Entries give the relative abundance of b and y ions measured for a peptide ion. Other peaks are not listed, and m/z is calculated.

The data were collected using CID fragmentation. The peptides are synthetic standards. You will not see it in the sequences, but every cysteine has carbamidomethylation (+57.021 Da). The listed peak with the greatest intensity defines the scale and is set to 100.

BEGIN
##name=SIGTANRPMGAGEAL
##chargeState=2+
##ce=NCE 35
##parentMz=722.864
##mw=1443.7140
peak | M/Z | height | annotation
1 | 203.139 | 1 | y2
2 | 258.145 | 3 | b3
3 | 332.182 | 1 | y3
4 | 359.193 | 1 | b4
5 | 389.203 | 4 | y4
6 | 399.217 | 1 | b8^2+
7 | 430.230 | 1 | b5
8 | 451.232 | 1 | y9^2+
9 | 460.240 | 1 | y5
10 | 493.248 | 1 | b10^2+
11 | 508.253 | 1 | y10^2+
12 | 517.262 | 4 | y6
13 | 528.766 | 6 | b11^2+
14 | 543.772 | 1 | y11^2+
15 | 544.273 | 1 | b6
16 | 557.277 | 5 | b12^2+
17 | 594.296 | 1 | y12^2+
18 | 621.798 | 69 | b13^2+
19 | 648.302 | 25 | y7
20 | 657.317 | 100 | b14^2+
21 | 679.348 | 2 | y14^2+
22 | 700.374 | 2 | b7
23 | 745.355 | 1 | y8
24 | 797.426 | 1 | b8
25 | 901.456 | 1 | y9
26 | 928.467 | 10 | b9
27 | 985.488 | 3 | b10
28 | 1015.499 | 1 | y10
29 | 1056.526 | 25 | b11
30 | 1086.536 | 1 | y11
31 | 1113.547 | 4 | b12
32 | 1187.584 | 1 | y12
33 | 1242.590 | 4 | b13
34 | 1244.605 | 1 | y13
35 | 1313.627 | 1 | b14
END

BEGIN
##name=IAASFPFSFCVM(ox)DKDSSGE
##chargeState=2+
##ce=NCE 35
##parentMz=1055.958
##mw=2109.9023
peak | M/Z | height | annotation
1 | 343.198 | 2 | b4
2 | 379.146 | 2 | y4
3 | 490.266 | 13 | b5
4 | 492.203 | 1 | y9^2+
5 | 494.173 | 1 | y5
6 | 572.218 | 1 | y10^2+
7 | 587.319 | 1 | b6
8 | 622.268 | 13 | y6
9 | 645.753 | 7 | y11^2+
10 | 689.268 | 2 | y12^2+
11 | 734.387 | 4 | b7
12 | 737.295 | 15 | y7
13 | 762.803 | 1 | y13^2+
14 | 809.376 | 3 | b14^2+
15 | 821.419 | 5 | b8
16 | 866.889 | 7 | b15^2+
17 | 884.330 | 45 | y8
18 | 884.863 | 45 | y15^2+
19 | 910.405 | 12 | b16^2+
20 | 968.488 | 7 | b9
21 | 982.432 | 10 | b18^2+
22 | 983.399 | 15 | y9
23 | 999.416 | 8 | y18^2+
24 | 1128.518 | 4 | b10
25 | 1143.429 | 31 | y10
26 | 1227.587 | 6 | b11
27 | 1290.498 | 18 | y11
28 | 1374.622 | 4 | b12
29 | 1377.530 | 30 | y12
30 | 1489.649 | 6 | b13
31 | 1524.598 | 6 | y13
32 | 1617.744 | 3 | b14
33 | 1621.651 | 100 | y14
34 | 1732.771 | 5 | b15
35 | 1768.719 | 7 | y15
36 | 1819.803 | 1 | b16
37 | 1855.751 | 1 | y16
38 | 1926.788 | 1 | y17
END

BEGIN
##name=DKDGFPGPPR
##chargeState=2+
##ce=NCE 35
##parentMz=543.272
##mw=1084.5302
peak | M/Z | height | annotation
1 | 175.119 | 4 | y1
2 | 244.129 | 8 | b2
3 | 262.153 | 1 | y5^2+
4 | 272.172 | 3 | y2
5 | 330.653 | 1 | b6^2+
6 | 335.687 | 1 | y6^2+
7 | 359.156 | 15 | b3
8 | 359.164 | 15 | b7^2+
9 | 369.224 | 3 | y3
10 | 416.178 | 2 | b4
11 | 421.711 | 1 | y8^2+
12 | 426.246 | 4 | y4
13 | 456.217 | 1 | b9^2+
14 | 485.759 | 45 | y9^2+
15 | 523.299 | 100 | y5
16 | 563.246 | 29 | b5
17 | 660.299 | 2 | b6
18 | 670.367 | 7 | y6
19 | 717.320 | 2 | b7
20 | 727.389 | 30 | y7
21 | 814.373 | 1 | b8
22 | 842.416 | 40 | y8
23 | 911.426 | 10 | b9
END

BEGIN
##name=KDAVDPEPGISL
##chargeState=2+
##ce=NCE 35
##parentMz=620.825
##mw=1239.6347
peak | M/Z | height | annotation
1 | 219.134 | 34 | y2
2 | 244.129 | 6 | b2
3 | 313.661 | 1 | b6^2+
4 | 315.166 | 2 | b3
5 | 332.218 | 1 | y3
6 | 378.182 | 1 | b7^2+
7 | 389.239 | 2 | y4
8 | 414.235 | 30 | b4
9 | 455.219 | 3 | b9^2+
10 | 486.292 | 72 | y5
11 | 511.761 | 34 | b10^2+
12 | 529.262 | 33 | b5
13 | 555.277 | 51 | b11^2+
14 | 615.335 | 1 | y6
15 | 712.388 | 28 | y7
16 | 755.357 | 79 | b7
17 | 827.415 | 36 | y8
18 | 852.410 | 1 | b8
19 | 909.431 | 6 | b9
20 | 926.483 | 2 | y9
21 | 997.520 | 5 | y10
22 | 1022.515 | 100 | b10
23 | 1109.547 | 4 | b11
24 | 1112.547 | 2 | y11
END

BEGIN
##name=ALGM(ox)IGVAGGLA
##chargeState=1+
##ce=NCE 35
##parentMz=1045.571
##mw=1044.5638
peak | M/Z | height | annotation
1 | 317.182 | 1 | y4
2 | 388.219 | 1 | y5
3 | 389.185 | 2 | b4
4 | 487.287 | 1 | y6
5 | 502.269 | 5 | b5
6 | 544.309 | 7 | y7
7 | 559.291 | 4 | b6
8 | 657.393 | 9 | y8
9 | 658.359 | 25 | b7
10 | 729.396 | 26 | b8
11 | 786.418 | 11 | b9
12 | 804.428 | 2 | y9
13 | 843.439 | 23 | b10
14 | 861.450 | 12 | y10
15 | 956.523 | 100 | b11
16 | 974.534 | 1 | y11
END

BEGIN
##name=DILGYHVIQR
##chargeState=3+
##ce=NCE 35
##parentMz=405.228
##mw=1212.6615
peak | M/Z | height | annotation
1 | 175.119 | 1 | y1
2 | 229.118 | 9 | b2
3 | 258.169 | 1 | y4^2+
4 | 303.178 | 1 | y2
5 | 326.698 | 1 | y5^2+
6 | 342.202 | 2 | b3
7 | 350.177 | 1 | b6^2+
8 | 399.224 | 1 | b4
9 | 399.711 | 1 | b7^2+
10 | 408.230 | 1 | y6^2+
11 | 416.262 | 1 | y3
12 | 436.741 | 11 | y7^2+
13 | 456.253 | 1 | b8^2+
14 | 493.283 | 100 | y8^2+
15 | 515.330 | 1 | y4
16 | 562.287 | 1 | b5
17 | 652.389 | 1 | y5
18 | 699.346 | 1 | b6
19 | 798.414 | 1 | b7
20 | 815.452 | 1 | y6
END

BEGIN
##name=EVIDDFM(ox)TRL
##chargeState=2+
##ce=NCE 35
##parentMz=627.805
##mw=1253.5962
peak | M/Z | height | annotation
1 | 229.118 | 28 | b2
2 | 288.203 | 15 | y2
3 | 342.181 | 9 | y5^2+
4 | 342.202 | 9 | b3
5 | 389.251 | 38 | y3
6 | 457.208 | 14 | y7^2+
7 | 457.229 | 14 | b4
8 | 513.750 | 100 | y8^2+
9 | 536.286 | 44 | y4
10 | 562.258 | 78 | b9^2+
11 | 572.256 | 8 | b5
12 | 683.354 | 38 | y5
13 | 719.325 | 5 | b6
14 | 798.381 | 40 | y6
15 | 866.360 | 7 | b7
16 | 913.408 | 100 | y7
17 | 967.408 | 2 | b8
18 | 1026.492 | 48 | y8
19 | 1123.509 | 2 | b9
END

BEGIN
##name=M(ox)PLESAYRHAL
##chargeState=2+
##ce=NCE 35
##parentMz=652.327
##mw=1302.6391
peak | M/Z | height | annotation
1 | 203.139 | 2 | y2
2 | 245.095 | 7 | b2
3 | 330.185 | 2 | y5^2+
4 | 340.198 | 19 | y3
5 | 358.180 | 13 | b3
6 | 365.703 | 1 | y6^2+
7 | 409.219 | 4 | y7^2+
8 | 473.741 | 5 | y8^2+
9 | 482.731 | 4 | b8^2+
10 | 487.222 | 14 | b4
11 | 496.299 | 17 | y4
12 | 530.283 | 25 | y9^2+
13 | 551.261 | 49 | b9^2+
14 | 574.254 | 5 | b5
15 | 578.809 | 17 | y10^2+
16 | 586.779 | 100 | b10^2+
17 | 645.291 | 2 | b6
18 | 659.362 | 12 | y5
19 | 730.399 | 10 | y6
20 | 808.355 | 4 | b7
21 | 817.432 | 48 | y7
22 | 946.474 | 37 | y8
23 | 964.456 | 13 | b8
24 | 1059.558 | 7 | y9
25 | 1101.515 | 4 | b9
26 | 1156.611 | 3 | y10
27 | 1172.552 | 1 | b10
END